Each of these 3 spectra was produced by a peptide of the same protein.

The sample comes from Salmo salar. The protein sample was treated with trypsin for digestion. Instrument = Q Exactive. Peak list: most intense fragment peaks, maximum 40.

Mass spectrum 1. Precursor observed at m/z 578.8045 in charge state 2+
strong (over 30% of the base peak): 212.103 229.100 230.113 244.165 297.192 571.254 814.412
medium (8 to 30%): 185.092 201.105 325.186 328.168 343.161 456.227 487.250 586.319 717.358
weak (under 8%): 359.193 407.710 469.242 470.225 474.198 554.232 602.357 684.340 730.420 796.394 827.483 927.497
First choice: GATLPMVQDPK, 0.99
Assigned peaks:
| m/z | ion |
|---|---|
| 814.412 | y(7) |
| 571.254 | int. PMVQD |
| 212.103 | b(3)-H2O |
| 244.165 | y(2) |
| 230.113 | b(3) |
| 229.100 | int. PM |
| 328.168 | int. PMV |
| 343.161 | int. VQD |
| 325.186 | b(4)-H2O |
| 201.105 | int. PM-CO |
| 456.227 | int. PMVQ |
| 586.319 | y(5) |
| 717.358 | y(6) |
| 487.250 | y(4) |
| 359.193 | y(3) |
| 407.710 | y(7)++ |
| 474.198 | int. MVQD |
| 470.225 | y(4)-NH3 |
| 469.242 | y(4)-H2O |
| 927.497 | y(8) |
| 796.394 | y(7)-H2O |

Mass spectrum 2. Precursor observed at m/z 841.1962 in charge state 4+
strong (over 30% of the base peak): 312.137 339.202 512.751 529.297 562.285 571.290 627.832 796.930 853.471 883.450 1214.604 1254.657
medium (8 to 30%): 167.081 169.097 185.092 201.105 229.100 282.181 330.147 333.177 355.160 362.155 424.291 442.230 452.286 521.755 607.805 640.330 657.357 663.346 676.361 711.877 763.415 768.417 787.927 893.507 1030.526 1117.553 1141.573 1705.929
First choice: SHHPPQGTVTVLPALGLPMTLPSFPEQPVGEK, 0.99
Assigned peaks:
| m/z | ion |
|---|---|
| 1214.604 | y(11) |
| 883.450 | y(8) |
| 312.137 | int. PMT-H2O |
| 529.297 | y(5) |
| 796.930 | b(16)++ |
| 562.285 | b(11)-H2O++ |
| 512.751 | b(10)-H2O++ |
| 1254.657 | b(12) |
| 627.832 | b(12)++ |
| 571.290 | b(11)++ |
| 853.471 | b(17)++ |
| 339.202 | int. PALG |
| 452.286 | int. PALGL |
| 330.147 | int. PMT |
| 1141.573 | b(11) |
| 355.160 | int. PEQ |
| 1030.526 | y(9) |
| 711.877 | b(14)++ |
| 521.755 | b(10)++ |
| 640.330 | y(6)-NH3 |
| 607.805 | y(11)++ |
| 442.230 | y(8)++ |
| 229.100 | int. PM |
| 1117.553 | y(10) |
| 282.181 | int. LPA |
| 1705.929 | b(17) |
| 333.177 | y(3) |
| 169.097 | int. PA |
| 362.155 | b(3) |
| 201.105 | int. PM-CO |
| 768.417 | b(15)++ |
| 167.081 | int. PS-H2O |
| 185.092 | int. PS |
| 676.361 | b(13)++ |
| 657.357 | y(6) |
| 787.927 | b(16)-H2O++ |

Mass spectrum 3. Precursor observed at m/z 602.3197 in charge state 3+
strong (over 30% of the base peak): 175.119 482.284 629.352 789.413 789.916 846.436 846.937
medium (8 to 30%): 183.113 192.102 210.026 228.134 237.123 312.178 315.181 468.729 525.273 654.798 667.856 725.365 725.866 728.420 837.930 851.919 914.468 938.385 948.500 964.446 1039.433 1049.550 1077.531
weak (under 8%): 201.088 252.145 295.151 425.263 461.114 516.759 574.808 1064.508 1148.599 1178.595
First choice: INKDRTEGYVFGLHR, 0.95
Assigned peaks:
| m/z | ion |
|---|---|
| 629.352 | y(5) |
| 482.284 | y(4) |
| 846.937 | y(14)++ isotope |
| 846.436 | y(14)++ |
| 789.916 | y(13)++ isotope |
| 175.119 | y(1) |
| 789.413 | y(13)++ |
| 728.420 | y(6) |
| 725.866 | y(12)++ isotope |
| 315.181 | y(5)++ |
| 667.856 | y(11)++ |
| 725.365 | y(12)++ |
| 1077.531 | b(9) |
| 948.500 | y(8) |
| 228.134 | b(2) |
| 312.178 | y(2) |
| 914.468 | b(8) |
| 425.263 | y(3) |
| 1178.595 | y(10) |
| 295.151 | y(2)-NH3 |

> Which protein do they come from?
Fetuin B (fetub, A0A1S3KK24).

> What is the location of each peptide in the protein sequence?
INKDRTEGYVFGLHR (45-59), SHHPPQGTVTVLPALGLPMTLPSFPEQPVGEK (428-459), GATLPMVQDPK (460-470).

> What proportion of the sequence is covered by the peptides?
That is 58 of 515 residues, so 11%.